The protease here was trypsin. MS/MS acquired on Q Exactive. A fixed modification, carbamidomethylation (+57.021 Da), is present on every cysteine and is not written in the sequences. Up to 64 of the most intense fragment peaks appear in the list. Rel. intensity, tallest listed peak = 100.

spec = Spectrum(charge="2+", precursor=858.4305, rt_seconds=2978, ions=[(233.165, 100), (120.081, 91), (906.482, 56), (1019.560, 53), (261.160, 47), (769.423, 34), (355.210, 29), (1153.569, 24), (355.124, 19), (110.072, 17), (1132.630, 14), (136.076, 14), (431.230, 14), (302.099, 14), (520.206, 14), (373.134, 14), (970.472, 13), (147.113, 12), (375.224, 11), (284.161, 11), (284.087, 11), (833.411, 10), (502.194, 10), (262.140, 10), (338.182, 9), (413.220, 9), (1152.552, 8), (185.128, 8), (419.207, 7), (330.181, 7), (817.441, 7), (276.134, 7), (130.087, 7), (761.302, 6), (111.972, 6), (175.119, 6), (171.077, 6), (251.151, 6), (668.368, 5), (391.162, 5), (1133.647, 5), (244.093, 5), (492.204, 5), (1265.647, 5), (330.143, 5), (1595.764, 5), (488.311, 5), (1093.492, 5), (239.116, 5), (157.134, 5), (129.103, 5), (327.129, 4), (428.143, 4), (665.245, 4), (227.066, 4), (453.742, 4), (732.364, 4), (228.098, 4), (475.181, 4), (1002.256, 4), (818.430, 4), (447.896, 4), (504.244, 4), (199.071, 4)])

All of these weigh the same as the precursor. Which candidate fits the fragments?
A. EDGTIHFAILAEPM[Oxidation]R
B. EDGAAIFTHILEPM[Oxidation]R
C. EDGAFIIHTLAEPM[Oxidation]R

The peptide is EDGAFIIHTLAEPM[Oxidation]R (C). Matching b and y ions: 4 for A, 4 for B and 8 for C.

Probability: 0.99
Annotation:
y1 175.119
y3 419.207
y6 732.364
y7 833.411
y8 970.472
b3 302.099
b4 373.134
b5 520.206
y3-CH4SO 355.210
y6-CH4SO 668.368
y7-CH4SO 769.423
y8-CH4SO 906.482
y9-CH4SO 1019.560
b2-H2O 227.066
b3-H2O 284.087
b4-H2O 355.124
b5-H2O 502.194
int. DGA 244.093
int. GAF 276.134
int. DGAF 391.162
immonium H 110.072
immonium F 120.081